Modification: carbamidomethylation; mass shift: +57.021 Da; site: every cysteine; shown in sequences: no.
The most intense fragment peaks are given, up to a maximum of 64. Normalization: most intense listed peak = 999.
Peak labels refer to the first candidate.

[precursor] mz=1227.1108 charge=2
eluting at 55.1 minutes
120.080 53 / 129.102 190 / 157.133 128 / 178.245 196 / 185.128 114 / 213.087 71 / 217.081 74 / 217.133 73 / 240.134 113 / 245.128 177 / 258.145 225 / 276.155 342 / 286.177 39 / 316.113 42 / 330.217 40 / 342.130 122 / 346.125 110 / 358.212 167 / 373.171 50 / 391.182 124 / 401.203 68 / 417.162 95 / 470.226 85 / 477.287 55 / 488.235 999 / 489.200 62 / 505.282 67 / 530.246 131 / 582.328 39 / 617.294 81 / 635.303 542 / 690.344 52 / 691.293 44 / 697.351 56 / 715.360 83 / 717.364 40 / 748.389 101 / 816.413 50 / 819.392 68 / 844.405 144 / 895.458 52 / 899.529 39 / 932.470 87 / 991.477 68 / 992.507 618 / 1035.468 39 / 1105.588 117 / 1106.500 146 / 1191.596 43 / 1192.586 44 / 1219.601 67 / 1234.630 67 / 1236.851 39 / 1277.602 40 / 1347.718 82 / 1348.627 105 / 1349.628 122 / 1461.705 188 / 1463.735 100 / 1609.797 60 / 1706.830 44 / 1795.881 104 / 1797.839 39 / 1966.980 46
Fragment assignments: 120.08 (imm F); 129.10 (y1-18); 157.13 (a2); 185.13 (b2); 213.09 (int(PD)); 217.08 (int(TD)); 217.13 (int(PF-28)); 245.13 (int(PF)); 258.15 (y2-18); 276.16 (y2); 286.18 (b3); 342.13 (int(PDE)); 346.13 (int(TDE)); 358.21 (int(LPF)); 373.17 (y3-18); 391.18 (y3); 401.20 (b4); 470.23 (y4-18); 488.24 (y4); 489.20 (int(FPDE)); 505.28 (int(PFIF)); 530.25 (b5); 617.29 (y5-18); 635.30 (y5); 697.35 (b7-18); 715.36 (b7); 717.36 (int(PFIFPD)); 748.39 (y6); 816.41 (a8); 844.41 (b8); 895.46 (y7); 991.48 (b9); 992.51 (y8); 1105.59 (y9); 1106.50 (b10); 1191.60 (y20^2+); 1234.63 (y10); 1347.72 (y11); 1348.63 (b12); 1349.63 (b12 13C); 1461.71 (b13); 1795.88 (y15)
Possible sequences:
1) AITDEKGEFDIELPFIFPDEK: tentative
2) ALTDEKGEFDIELPFIFPDEK: tentative
The I/L forms fit the peaks equally well.

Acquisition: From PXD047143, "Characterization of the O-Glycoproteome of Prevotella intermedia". In terms of species, the sample is from Prevotella intermedia ATCC 25611 = DSM 20706. Experimental condition: strain: ATCC 25611. Cleavage enzyme: trypsin. These spectra were measured on Orbitrap Fusion Lumos.